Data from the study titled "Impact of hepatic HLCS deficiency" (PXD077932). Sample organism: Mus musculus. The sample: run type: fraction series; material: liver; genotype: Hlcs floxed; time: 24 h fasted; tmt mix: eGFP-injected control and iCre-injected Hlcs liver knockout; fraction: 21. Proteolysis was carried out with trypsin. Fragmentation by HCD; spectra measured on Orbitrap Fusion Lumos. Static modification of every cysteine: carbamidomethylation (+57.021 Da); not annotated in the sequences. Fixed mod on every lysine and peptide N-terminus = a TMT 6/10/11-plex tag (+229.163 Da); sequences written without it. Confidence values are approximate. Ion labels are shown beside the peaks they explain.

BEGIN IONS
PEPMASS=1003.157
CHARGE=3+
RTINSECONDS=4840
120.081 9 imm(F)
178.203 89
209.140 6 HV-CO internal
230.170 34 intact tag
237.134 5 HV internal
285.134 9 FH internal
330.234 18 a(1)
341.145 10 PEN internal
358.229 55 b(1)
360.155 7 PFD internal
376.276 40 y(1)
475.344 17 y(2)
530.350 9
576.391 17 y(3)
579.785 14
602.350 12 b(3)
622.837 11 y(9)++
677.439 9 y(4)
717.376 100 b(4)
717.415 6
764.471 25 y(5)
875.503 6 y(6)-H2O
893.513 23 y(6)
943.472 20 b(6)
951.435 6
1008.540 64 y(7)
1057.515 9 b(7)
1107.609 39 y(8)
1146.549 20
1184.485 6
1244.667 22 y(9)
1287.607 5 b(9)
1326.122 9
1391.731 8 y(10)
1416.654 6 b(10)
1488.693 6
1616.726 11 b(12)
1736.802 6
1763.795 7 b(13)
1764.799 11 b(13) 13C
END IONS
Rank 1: QPFDPENTEEAEFHVDESTTVK (99%)
Calculated mass: 3006.4500 Da
Intensity explained: 79%
Backbone bonds with an ion: 17 of 21
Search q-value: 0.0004
Protein: Alpha-1-antitrypsin 1-4 (Serpina1d, Q00897)
Position in protein: 214-235
Organism: Mus musculus
Measured neutral mass: 3006.449 Da
Order not fixed by the main ion series: P2-F3, P5-E6, T8-E9, A11-E12